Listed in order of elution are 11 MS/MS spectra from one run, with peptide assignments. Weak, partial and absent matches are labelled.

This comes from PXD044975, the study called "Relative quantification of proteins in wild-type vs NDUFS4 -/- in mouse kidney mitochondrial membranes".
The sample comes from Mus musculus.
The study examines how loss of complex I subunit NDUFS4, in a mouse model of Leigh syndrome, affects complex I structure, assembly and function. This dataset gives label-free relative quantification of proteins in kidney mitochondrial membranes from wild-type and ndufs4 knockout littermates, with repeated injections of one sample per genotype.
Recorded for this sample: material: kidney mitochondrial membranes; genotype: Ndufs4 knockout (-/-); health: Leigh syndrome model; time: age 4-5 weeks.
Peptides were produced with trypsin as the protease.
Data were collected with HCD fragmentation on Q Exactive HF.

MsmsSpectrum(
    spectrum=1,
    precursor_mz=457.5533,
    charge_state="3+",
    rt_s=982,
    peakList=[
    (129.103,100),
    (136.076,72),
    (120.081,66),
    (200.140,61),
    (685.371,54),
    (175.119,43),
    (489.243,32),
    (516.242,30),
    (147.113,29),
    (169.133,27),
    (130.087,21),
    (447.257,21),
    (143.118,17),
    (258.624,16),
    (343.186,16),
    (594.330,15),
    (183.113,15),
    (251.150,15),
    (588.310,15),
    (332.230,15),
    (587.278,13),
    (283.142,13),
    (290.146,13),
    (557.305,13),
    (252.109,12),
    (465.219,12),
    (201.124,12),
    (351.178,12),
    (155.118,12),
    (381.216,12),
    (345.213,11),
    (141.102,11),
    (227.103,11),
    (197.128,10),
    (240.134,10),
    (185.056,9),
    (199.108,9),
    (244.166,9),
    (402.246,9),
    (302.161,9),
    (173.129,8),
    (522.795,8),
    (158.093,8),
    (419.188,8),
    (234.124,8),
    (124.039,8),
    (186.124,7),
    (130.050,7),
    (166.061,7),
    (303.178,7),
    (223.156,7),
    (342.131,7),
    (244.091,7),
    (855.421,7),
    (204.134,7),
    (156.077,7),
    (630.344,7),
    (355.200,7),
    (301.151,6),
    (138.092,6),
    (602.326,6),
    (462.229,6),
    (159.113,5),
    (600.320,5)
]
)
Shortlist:
1. NHVNYGVAPEDR [confident]
Formula: C58H87N19O20
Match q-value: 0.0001
Order taken from the database: N1-H2, Y5-V7
Labelled peaks: y1 +R at 175.119; y2 +D at 290.146; y3 +E at 419.188; y4 +P at 516.242; y4++ at 258.624; y5 +A at 587.278; b2 +NH at 252.109; b3 +V at 351.178; b4 +N at 465.219; y1-NH3 at 158.093; int PED at 342.131; imm(Y) at 136.076

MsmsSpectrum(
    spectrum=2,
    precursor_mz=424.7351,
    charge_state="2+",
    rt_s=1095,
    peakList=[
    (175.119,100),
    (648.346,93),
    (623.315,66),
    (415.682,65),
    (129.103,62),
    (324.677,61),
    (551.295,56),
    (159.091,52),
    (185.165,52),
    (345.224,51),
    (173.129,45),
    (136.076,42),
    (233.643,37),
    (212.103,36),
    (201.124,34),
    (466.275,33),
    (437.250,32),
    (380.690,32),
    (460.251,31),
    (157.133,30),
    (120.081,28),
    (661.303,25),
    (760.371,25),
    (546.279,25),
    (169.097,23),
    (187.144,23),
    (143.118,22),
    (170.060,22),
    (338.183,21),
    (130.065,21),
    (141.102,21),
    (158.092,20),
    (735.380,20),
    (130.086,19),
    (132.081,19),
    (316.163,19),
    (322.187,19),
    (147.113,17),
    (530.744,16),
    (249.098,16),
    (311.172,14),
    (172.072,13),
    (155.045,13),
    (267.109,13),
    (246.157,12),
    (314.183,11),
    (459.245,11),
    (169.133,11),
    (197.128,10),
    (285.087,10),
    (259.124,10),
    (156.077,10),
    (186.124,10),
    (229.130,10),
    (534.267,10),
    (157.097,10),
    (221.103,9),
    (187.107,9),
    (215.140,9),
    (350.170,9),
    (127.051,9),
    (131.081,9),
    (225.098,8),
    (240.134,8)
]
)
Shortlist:
1. ISPNVYR [confident]
Formula: C38H61N11O11
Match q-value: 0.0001
Order taken from the database: none
Labelled peaks: y1 +R at 175.119; y2 +Y at 338.183; y3 +V at 437.250; y4 +N at 551.295; y5 +P at 648.346; y5++ at 324.677; y6 +S at 735.380; b2 +IS at 201.124; y1-NH3 at 158.092; y4-NH3 at 534.267; y5-NH3++ at 316.163; a2 at 173.129; int PNV at 311.172; imm(Y) at 136.076

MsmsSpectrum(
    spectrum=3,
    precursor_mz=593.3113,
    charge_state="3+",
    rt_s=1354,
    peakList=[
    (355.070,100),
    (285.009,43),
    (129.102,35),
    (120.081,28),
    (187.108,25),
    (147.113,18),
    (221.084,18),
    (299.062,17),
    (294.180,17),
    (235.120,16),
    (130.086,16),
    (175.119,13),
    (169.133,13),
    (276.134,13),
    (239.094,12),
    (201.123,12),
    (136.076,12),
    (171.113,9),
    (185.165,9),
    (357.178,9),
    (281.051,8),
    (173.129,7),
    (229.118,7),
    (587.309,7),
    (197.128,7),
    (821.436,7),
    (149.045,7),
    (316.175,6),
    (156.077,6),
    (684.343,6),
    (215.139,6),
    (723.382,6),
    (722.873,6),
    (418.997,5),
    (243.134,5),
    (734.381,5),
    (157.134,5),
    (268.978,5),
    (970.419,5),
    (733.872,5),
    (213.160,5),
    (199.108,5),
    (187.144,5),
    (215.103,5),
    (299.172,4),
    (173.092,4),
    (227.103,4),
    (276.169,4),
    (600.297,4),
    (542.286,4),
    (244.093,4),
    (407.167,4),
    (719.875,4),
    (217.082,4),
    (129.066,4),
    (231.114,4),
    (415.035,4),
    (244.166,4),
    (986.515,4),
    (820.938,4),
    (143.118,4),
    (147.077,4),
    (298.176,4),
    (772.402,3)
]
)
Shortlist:
1. HPVTSEPSRPEPAVFK [likely]
Labelled peaks: y1 +K at 147.113; y2 +F at 294.180; y3++ +V at 197.128; y13++ at 722.873; y14++ +V at 772.402; y15++ +P at 820.938; b2 +HP at 235.120; y1-H2O at 129.102; y1-NH3 at 130.086; y2-H2O at 276.169; b3-H2O at 316.175; b11-H2O++ at 600.297; b13-H2O++ at 684.343; b14-H2O++ at 733.872; precursor-H2O+++ at 587.309; int PVT at 298.176; imm(F) at 120.081; y15++ iso1 at 821.436

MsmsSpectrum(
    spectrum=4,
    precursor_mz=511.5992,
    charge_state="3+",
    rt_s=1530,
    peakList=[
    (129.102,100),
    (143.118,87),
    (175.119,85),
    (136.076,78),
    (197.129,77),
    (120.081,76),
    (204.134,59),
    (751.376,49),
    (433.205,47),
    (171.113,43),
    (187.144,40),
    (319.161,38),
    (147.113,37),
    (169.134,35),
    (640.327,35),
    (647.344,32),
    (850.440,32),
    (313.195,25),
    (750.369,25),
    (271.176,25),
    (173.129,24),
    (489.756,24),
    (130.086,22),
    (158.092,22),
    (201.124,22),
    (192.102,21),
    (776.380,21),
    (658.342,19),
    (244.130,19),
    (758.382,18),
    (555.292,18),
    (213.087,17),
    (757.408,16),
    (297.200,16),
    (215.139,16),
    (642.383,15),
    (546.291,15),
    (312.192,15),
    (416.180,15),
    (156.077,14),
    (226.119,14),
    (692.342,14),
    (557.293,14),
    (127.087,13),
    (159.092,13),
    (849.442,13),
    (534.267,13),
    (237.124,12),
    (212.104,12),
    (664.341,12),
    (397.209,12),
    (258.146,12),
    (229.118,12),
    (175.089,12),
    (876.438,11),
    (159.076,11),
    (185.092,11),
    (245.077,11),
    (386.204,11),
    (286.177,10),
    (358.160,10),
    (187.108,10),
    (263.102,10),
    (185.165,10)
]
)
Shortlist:
1. KDEIATVETINN[Deamidated]GK [confident]
Formula: C64H109N17O26
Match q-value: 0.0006
Order taken from the database: K1-D2, E3-A5, E8-T9
Labelled peaks: y1 +K at 147.113; y2 +G at 204.134; y3 +N[Deamidated] at 319.161; y4 +N at 433.205; y5 +I at 546.291; y7 +ET at 776.380; b2 +KD at 244.130; b5 +EIA at 557.293; b6 +T at 658.342; b7 +V at 757.408; y1-H2O at 129.102; y1-NH3 at 130.086; y2-NH3 at 187.108; y4-NH3 at 416.180; b2-H2O at 226.119; b6-H2O at 640.327; int IAT at 286.177; int DEI at 358.160

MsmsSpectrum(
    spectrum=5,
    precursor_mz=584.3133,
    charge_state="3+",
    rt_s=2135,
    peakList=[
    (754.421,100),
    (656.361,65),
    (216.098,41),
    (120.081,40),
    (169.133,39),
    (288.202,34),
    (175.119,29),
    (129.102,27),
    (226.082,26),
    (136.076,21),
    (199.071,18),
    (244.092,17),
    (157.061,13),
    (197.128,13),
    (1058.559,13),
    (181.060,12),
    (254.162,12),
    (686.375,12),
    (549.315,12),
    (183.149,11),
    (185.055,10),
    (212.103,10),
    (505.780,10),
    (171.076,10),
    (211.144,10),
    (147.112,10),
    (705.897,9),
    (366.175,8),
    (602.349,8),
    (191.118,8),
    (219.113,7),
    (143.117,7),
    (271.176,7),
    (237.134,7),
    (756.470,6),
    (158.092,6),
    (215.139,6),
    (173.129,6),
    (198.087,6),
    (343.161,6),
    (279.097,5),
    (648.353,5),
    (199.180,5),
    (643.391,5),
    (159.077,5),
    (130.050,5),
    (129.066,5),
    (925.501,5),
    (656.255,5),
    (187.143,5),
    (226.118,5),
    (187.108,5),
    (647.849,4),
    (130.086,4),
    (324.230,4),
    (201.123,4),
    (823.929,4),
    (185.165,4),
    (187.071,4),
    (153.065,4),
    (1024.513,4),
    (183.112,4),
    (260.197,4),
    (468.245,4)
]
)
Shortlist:
1. NEPVPRPGPNIYELR [probable]
Formula: C78H123N23O23
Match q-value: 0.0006
Order taken from the database: N1-E2, P5-R6, P7-E13
Labelled peaks: y1 +R at 175.119; y2 +L at 288.202; y9 at 1058.559; y11++ +PR at 656.361; y12++ +V at 705.897; y13++ +P at 754.421; b2 +NE at 244.092; y1-NH3 at 158.092; y2-NH3 at 271.176; y11-NH3++ at 647.849; b2-H2O at 226.082; a2 at 216.098; int PV-CO at 169.133; int PV at 197.128; int PN at 212.103; int PR at 254.162; int PGPN at 366.175; imm(Y) at 136.076; y11-NH3++ iso1 at 648.353

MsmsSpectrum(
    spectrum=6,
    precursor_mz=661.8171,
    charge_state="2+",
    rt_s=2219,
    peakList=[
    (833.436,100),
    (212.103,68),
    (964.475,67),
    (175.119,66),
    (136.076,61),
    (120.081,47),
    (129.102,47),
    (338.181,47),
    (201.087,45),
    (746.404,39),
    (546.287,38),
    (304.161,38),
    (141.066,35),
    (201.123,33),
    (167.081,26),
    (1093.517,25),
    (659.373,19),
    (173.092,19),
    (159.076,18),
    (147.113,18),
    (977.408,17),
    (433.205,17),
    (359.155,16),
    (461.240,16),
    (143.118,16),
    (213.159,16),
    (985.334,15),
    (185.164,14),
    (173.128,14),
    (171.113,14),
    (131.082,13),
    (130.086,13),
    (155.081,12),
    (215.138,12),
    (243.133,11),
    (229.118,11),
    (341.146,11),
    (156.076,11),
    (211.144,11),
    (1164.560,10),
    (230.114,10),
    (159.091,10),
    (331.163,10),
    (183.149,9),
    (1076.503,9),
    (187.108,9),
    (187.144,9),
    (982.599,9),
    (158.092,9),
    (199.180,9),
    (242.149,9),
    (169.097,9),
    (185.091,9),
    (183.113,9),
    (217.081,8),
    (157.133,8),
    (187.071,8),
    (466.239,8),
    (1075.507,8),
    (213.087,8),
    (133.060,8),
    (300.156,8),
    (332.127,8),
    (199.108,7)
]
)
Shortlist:
1. GTAEMSSILEER [confident]
Formula: C53H91N15O22S
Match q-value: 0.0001
Order taken from the database: G1-T2
Labelled peaks: y1 +R at 175.119; y2 +E at 304.161; y3 +E at 433.205; y4 +L at 546.287; y5 +I at 659.373; y6 +S at 746.404; y7 +S at 833.436; y8 +M at 964.475; y9 +E at 1093.517; y10 +A at 1164.560; b2 +GT at 159.076; b3 +A at 230.114; b4 +E at 359.155; y1-NH3 at 158.092; y9-H2O at 1075.507; b2-H2O at 141.066; b3-H2O at 212.103; b4-H2O at 341.146; a2 at 131.082; a4 at 331.163; int TA-H2O at 155.081; int TA at 173.092; int SI-CO at 173.128; int SI-H2O at 183.113; int AE at 201.087; int SI at 201.123; int LE-CO at 215.138; int LE at 243.133; int AEM at 332.127; y9-H2O iso1 at 1076.503

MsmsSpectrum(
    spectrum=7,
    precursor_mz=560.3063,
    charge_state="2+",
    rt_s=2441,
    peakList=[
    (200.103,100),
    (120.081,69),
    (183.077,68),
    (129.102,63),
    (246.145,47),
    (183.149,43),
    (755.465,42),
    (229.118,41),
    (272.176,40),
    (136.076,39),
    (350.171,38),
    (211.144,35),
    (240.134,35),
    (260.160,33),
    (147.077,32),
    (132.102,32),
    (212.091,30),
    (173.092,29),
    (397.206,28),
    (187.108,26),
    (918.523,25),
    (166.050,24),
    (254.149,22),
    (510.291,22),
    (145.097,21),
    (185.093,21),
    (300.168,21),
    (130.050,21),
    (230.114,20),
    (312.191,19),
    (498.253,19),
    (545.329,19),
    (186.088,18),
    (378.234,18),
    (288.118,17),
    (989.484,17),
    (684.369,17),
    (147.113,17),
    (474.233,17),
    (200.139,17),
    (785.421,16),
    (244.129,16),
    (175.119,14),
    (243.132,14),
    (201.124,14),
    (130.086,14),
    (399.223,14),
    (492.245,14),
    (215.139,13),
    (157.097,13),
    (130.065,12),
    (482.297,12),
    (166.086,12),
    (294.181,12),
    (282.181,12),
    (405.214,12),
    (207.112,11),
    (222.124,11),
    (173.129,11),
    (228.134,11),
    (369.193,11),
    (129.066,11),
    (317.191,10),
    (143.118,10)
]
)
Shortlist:
1. EKFSPLTANL [likely]
Labelled peaks: y1 +L at 132.102; y2 +N at 246.145; b3 +EKF at 405.214; b4 +S at 492.245; y2-H2O at 228.134; y2-NH3 at 229.118; b2-H2O at 240.134; b4-H2O at 474.233; b6-H2O at 684.369; b7-H2O at 785.421; imm(F) at 120.081

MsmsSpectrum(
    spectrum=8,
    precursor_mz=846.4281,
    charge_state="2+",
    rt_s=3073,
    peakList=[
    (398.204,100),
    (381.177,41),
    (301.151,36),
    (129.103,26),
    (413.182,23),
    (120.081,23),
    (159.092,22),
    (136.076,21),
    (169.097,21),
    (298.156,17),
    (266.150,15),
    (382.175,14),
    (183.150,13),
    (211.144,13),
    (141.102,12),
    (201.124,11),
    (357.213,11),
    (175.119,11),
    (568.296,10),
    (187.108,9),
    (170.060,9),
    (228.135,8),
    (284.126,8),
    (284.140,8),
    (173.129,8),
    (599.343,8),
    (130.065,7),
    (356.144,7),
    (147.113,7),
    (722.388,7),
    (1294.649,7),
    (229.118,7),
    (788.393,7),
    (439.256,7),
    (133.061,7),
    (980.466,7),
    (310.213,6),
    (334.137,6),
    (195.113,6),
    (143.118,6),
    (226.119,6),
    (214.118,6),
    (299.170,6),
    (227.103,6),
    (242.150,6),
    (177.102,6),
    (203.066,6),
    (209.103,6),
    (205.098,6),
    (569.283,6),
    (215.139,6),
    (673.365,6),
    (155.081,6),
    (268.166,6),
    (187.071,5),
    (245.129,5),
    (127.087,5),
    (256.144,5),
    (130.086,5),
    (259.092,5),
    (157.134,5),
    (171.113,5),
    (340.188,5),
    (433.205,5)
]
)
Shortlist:
1. WKPWEPLVEEPPAN [possible]
Labelled peaks: y1 +N at 133.061; y3 +PA at 301.151; y4 +P at 398.204; b10 at 1294.649; y2-NH3 at 187.071; y3-NH3 at 284.126; y4-NH3 at 381.177; b2-NH3 at 298.156; int PPA at 266.150; int PLV at 310.213; int EPL at 340.188; int EEP at 356.144; int PWE at 413.182; int EPLV at 439.256; int PLVEE at 568.296; int PWEPLV at 722.388; imm(W) at 159.092

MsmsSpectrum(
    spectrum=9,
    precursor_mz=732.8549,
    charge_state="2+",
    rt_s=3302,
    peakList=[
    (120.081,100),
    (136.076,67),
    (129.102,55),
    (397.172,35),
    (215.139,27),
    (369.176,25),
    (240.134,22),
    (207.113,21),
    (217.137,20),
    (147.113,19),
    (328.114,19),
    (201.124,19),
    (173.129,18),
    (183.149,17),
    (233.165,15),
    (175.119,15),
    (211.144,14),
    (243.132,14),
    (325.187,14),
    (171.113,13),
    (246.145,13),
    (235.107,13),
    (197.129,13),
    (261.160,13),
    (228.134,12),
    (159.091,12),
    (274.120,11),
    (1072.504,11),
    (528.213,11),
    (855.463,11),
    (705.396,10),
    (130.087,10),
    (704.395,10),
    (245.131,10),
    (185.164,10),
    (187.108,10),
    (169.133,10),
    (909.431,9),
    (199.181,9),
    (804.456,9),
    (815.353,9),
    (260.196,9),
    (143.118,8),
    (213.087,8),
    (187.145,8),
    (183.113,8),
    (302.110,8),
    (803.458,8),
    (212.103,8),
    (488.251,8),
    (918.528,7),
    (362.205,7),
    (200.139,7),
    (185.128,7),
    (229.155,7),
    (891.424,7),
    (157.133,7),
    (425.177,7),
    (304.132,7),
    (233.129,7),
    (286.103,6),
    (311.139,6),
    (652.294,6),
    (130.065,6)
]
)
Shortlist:
1. EKPDDPLNYFIGG [likely]
Labelled peaks: y3 +IGG at 246.145; b8 at 909.431; b9 +Y at 1072.504; y3-H2O at 228.134; b2-H2O at 240.134; b8-H2O at 891.424; int PLN at 325.187; int PDD at 328.114; int PLNY at 488.251; int PDDPLN at 652.294; imm(F) at 120.081; imm(Y) at 136.076

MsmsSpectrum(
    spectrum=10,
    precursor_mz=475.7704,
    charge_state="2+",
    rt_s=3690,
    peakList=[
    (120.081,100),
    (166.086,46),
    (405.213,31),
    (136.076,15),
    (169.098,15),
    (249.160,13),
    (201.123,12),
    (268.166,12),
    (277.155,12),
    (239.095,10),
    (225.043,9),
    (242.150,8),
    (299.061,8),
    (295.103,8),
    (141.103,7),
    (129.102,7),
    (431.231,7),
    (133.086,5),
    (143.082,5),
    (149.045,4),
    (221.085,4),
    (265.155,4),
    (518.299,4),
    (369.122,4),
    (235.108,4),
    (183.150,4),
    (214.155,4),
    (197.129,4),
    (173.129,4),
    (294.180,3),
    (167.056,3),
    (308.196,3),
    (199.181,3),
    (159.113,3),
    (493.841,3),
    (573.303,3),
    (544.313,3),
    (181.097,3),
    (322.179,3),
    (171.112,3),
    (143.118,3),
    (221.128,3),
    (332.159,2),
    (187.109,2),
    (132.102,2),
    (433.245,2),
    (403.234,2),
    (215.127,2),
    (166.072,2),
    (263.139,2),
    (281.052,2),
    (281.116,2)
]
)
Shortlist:
1. YLQIPAVF [probable]
Formula: C48H71N9O11
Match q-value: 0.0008
Order taken from the database: Y1-L2, P5-A6
Labelled peaks: y1 +F at 166.086; y2 +V at 265.155; y4 +PA at 433.245; b2 +YL at 277.155; b3 +Q at 405.213; b4 +I at 518.299; a2 at 249.160; int PA-CO at 141.103; int AV-CO at 143.118; int PA at 169.098; int AV at 171.112; int LQ-CO at 214.155; int LQ at 242.150; int PAV at 268.166; imm(F) at 120.081; imm(Y) at 136.076

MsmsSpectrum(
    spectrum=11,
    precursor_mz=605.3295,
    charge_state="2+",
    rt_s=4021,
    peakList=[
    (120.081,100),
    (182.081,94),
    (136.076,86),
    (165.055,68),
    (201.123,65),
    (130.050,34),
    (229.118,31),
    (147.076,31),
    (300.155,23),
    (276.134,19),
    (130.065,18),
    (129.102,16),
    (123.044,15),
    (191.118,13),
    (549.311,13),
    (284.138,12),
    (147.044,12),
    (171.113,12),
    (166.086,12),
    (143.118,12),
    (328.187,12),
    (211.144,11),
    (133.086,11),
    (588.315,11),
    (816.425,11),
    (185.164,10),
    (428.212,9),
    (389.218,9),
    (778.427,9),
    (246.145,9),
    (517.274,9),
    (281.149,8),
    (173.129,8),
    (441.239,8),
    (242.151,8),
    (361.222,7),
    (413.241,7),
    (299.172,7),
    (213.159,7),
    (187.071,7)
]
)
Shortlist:
1. AFGLQAIDLVY [confident]
Formula: C58H88N12O16
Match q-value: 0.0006
Order taken from the database: A1-G3, I7-D8
Labelled peaks: y1 +Y at 182.081; y2 +V at 281.149; b3 +AFG at 276.134; b4 +L at 389.218; b5 +Q at 517.274; b6 +A at 588.315; b8 +ID at 816.425; a2 at 191.118; a4 at 361.222; int GL-CO at 143.118; int GL at 171.113; int LV-CO at 185.164; int ID-CO at 201.123; int LV at 213.159; int ID at 229.118; int LQ at 242.151; int GLQ at 299.172; int AID at 300.155; int DLV at 328.187; int AIDL at 413.241; int QAID at 428.212; imm(F) at 120.081; imm(Y) at 136.076